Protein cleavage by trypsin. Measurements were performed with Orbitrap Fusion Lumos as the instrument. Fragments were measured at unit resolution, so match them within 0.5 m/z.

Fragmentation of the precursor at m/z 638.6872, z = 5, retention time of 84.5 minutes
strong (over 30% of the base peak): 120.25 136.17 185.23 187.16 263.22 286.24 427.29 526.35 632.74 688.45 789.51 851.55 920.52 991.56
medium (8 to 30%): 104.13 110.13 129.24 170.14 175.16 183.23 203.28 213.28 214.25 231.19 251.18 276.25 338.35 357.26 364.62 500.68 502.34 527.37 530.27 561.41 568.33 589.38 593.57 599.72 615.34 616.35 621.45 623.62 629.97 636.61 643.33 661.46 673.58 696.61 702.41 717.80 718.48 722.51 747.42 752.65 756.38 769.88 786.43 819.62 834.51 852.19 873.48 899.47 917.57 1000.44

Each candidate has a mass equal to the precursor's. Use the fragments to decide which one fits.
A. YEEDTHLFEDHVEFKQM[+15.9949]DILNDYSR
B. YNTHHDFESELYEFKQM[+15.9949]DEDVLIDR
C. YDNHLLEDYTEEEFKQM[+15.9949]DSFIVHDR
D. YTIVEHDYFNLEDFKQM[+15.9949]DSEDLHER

Result: C, YDNHLLEDYTEEEFKQM[+15.9949]DSFIVHDR. Matched b and y ion counts: 3 for A, 3 for B, 19 for C and 7 for D.

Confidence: 0.99
Labelled peaks: 136.17: imm Y, 526.35: y(4), 427.29: y(3), 120.25: imm F, 632.74: b(10)++ or y(10)++, 175.16: y(1), 251.18: a(2), 1000.44: b(8), 643.33: b(5), 786.43: y(6), 568.33: y(9)++, 615.34: a(5), 756.38: b(6), 530.27: b(4), 527.37: y(4) M+1, 769.88: y(12)++, 873.48: y(7), 110.13: imm H, 834.51: y(13)++